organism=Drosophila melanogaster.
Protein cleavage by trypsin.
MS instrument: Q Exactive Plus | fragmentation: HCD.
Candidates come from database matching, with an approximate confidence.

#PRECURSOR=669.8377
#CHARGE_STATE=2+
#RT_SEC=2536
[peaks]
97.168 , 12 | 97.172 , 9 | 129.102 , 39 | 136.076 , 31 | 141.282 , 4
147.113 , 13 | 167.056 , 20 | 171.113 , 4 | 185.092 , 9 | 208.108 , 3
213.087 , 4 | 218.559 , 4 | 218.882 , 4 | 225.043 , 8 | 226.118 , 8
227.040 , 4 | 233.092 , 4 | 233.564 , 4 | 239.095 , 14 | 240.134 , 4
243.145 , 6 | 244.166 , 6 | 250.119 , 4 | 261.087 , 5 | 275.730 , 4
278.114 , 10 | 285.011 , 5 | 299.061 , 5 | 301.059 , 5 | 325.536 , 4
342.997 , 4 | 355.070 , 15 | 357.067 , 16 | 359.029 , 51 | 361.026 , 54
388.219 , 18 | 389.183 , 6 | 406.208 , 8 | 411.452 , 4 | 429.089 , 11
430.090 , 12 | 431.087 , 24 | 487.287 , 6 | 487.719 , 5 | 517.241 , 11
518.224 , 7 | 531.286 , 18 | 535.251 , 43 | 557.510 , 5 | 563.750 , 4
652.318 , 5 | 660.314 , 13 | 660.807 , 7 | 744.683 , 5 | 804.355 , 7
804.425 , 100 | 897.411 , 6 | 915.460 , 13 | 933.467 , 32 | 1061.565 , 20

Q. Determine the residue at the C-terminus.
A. The residue is lysine (K).

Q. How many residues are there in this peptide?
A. 12 residues long.

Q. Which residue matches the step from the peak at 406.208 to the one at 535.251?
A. The gap is 129.043, which matches glutamate (E), residue mass 129.043.

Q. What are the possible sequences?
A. {"YNKEPGYVGPSK": "secure"}

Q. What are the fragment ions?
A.
129.102: y1-H2O+
136.076: immonium Y
147.113: y1+
185.092: PS internal
243.145: NK internal
250.119: a2+
261.087: b2-NH3+
278.114: b2+
388.219: y4+
389.183: b3-NH3+
406.208: b3+
487.287: y5+
517.241: b4-H2O+
518.224: b4-NH3+
531.286: y10++
535.251: b4+
804.425: y8+
915.460: y9-H2O+
933.467: y9+
1061.565: y10+

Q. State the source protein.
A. Protein 4.1 homolog (cora, Q9V8R9), residues 719 to 730.

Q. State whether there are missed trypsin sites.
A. No cut occurred after K3, so the count is 1.

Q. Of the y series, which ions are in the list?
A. y1, y4, y5, y8, y9 and y10.

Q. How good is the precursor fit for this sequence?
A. The calculated m/z comes out at 669.8381, for an error of -0.5 ppm.